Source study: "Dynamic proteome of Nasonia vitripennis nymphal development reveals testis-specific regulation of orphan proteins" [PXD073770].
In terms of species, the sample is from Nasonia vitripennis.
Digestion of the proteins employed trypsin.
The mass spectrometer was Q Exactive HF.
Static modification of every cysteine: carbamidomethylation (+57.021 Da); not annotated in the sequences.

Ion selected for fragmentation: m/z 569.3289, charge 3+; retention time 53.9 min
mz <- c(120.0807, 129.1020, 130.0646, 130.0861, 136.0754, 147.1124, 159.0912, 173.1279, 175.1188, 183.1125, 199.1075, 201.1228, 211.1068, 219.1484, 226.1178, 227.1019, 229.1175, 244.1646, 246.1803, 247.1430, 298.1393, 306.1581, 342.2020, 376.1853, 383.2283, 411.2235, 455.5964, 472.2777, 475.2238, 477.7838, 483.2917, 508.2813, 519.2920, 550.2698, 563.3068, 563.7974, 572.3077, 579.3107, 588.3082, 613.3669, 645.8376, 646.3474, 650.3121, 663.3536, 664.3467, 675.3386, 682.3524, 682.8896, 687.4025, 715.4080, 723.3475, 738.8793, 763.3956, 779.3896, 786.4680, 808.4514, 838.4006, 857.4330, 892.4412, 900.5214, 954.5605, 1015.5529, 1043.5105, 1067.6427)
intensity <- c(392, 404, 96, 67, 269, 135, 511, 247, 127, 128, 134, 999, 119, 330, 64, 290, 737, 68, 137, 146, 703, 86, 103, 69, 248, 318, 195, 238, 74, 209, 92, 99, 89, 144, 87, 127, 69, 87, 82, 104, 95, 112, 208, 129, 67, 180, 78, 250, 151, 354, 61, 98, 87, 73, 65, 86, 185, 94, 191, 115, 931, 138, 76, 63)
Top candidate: EVIPEALPAVSKPEVK
ID confidence: 99%
Other contenders: none found
Modified residues: none | Monoisotopic mass: 1704.9662 Da | Precursor error: -0.8 ppm | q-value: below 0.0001 | Observed mass: 1704.965 Da | Residues whose order the peaks leave open: E1-V2, P4-A6, P8-A9, S11-K12, P13-E14
Peak identities: [(129.1020, "y1-H2O"), (130.0861, "y1-NH3"), (147.1124, "y1"), (201.1228, "a2"), (211.1068, "b2-H2O"), (229.1175, "b2"), (246.1803, "y2"), (298.1393, "int. PEA"), (342.2020, "b3"), (411.2235, "int. IPEA"), (455.5964, "y13(3+)"), (472.2777, "y4"), (477.7838, "y9(2+)"), (483.2917, "int. PAVSK"), (579.3107, "int. PEALPA"), (682.8896, "y13(2+)"), (687.4025, "y6"), (786.4680, "y7"), (954.5605, "y9"), (1067.6427, "y10")]
Probably co-isolated: FVELPYENK [z=2] - b2 247.1430, b3 376.1853, y5 650.3121, y6 763.3956, y7 892.4412